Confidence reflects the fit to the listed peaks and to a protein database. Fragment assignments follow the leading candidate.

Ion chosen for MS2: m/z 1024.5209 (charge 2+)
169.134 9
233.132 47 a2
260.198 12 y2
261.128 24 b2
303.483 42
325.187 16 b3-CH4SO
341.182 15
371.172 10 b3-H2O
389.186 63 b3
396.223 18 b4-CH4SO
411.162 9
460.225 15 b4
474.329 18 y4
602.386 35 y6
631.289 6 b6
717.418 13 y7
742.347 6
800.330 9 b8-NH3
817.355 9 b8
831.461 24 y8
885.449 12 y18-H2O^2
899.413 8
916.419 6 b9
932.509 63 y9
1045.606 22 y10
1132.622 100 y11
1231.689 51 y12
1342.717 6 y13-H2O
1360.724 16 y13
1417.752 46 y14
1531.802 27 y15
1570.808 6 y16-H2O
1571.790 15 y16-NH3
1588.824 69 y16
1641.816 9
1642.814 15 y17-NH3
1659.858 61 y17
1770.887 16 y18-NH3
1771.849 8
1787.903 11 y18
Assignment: M[+15.9949]IQAGNGEVSITNDGATILK, probability 99%
Modified residues: oxidation on M1
Mass error: +0.8 ppm
Bonds covered: 15 of 19
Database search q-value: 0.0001
Protein's organism: Drosophila melanogaster
Residues whose order the peaks leave open: M1-I2, G15-A16, T17-I18, L19-K20

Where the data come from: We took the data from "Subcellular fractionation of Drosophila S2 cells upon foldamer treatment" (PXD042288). The sample was obtained from Drosophila melanogaster. Conditions of this sample: material: cultured cells; medium: Schneider's Drosophila medium; time: 48 h. Digestion was done with trypsin. Note that the data were acquired on Q Exactive HF with HCD fragmentation.